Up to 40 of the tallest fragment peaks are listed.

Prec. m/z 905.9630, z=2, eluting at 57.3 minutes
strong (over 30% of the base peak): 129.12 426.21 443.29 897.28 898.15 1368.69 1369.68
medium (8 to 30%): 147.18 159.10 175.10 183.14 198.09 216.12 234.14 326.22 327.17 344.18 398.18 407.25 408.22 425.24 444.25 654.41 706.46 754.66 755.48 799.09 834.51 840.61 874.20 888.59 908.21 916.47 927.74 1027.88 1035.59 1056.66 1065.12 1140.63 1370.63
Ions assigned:
ion	m/z
y1	147.18
y2	234.14
y5	654.41
y7	916.47
y11	1368.69
b2	216.12
b3	344.18
b4	443.29
y1-H2O	129.12
b2-H2O	198.09
b3-H2O	326.22
b4-H2O	425.24
b4-NH3	426.21
b10-NH3	1140.63
precursor-H2O++	897.28
W immonium	159.10
b4 isotope	444.25
y11 isotope	1369.68
Plausible peptides:
1) QSKVPLNQFDFSWSK (almost certain)
Modifications: none | Elemental formula: C84H123N21O24 | Monoisotopic mass: 1809.9050 Da | Precursor error: +3.6 ppm | Explained intensity: 63% | Bonds covered: 7 of 14 | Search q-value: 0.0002 | Source protein: ATP-dependent RNA helicase DDX18 (Ddx18, Q8K363) | Protein positions: 533-547 | Neutral mass: 1809.911 Da | Order not fixed by the main ion series: Q1-S2, P5-Q8, F9-D10, F11-W13

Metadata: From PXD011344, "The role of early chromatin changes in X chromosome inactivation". The material is from Mus musculus. The sample: strain: TX1072 female embryonic stem cell line or derived clone; material: embryonic stem cell nuclear extract; extract: anti-FLAG immunoprecipitation, on-bead digest. The proteins underwent trypsin digestion. Instrument: Orbitrap Fusion, HCD. The fragment scans are low resolution (about ±0.5 m/z).